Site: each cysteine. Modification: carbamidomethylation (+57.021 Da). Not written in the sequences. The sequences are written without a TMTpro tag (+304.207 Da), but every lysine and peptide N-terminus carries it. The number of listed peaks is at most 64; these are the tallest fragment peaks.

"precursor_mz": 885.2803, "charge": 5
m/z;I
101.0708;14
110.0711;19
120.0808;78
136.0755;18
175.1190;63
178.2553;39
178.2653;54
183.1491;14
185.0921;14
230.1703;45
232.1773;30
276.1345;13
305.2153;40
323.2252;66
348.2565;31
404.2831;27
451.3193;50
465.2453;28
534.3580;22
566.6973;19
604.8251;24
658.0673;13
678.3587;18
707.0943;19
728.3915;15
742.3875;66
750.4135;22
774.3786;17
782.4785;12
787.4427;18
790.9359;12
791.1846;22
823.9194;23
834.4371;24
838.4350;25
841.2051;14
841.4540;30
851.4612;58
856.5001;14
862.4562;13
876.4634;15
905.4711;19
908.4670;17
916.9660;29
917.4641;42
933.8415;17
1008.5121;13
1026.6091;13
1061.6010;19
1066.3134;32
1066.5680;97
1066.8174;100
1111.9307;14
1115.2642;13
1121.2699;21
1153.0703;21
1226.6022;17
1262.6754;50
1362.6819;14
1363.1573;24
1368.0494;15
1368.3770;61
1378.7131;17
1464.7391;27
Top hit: VTKVN[Deamidated]KDCIFVAWDRPDSDGGSPITGYLIER [25%] or VTKVNKDCIFVAWDRPDSDGGSPITGYLIER via the M+1 peak [10%]
Precursor neutral mass: 4421.365 Da
Marked peaks (best match): 175.12 -> y1 | 750.41 -> y6 | 851.46 -> y7 | 1061.60 -> y9 | 1262.68 -> y12 | 1464.74 -> y14 | 916.97 -> y17^2 | 1362.68 -> y24^2 | 404.28 -> b1 | 658.07 -> b9^3 | 707.09 -> b10^3 | 1121.27 -> b22^3 | 834.44 -> y7-NH3 | 120.08 -> F immonium | 136.08 -> Y immonium | 305.22 -> tag ion | 917.46 -> y17^2 iso1

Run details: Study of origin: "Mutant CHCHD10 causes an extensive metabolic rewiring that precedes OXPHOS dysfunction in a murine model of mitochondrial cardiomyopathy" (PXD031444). The specimen is from Mus musculus. Conditions of this sample: material: heart. Proteolysis: trypsin. These are HCD spectra acquired on Orbitrap Fusion Lumos.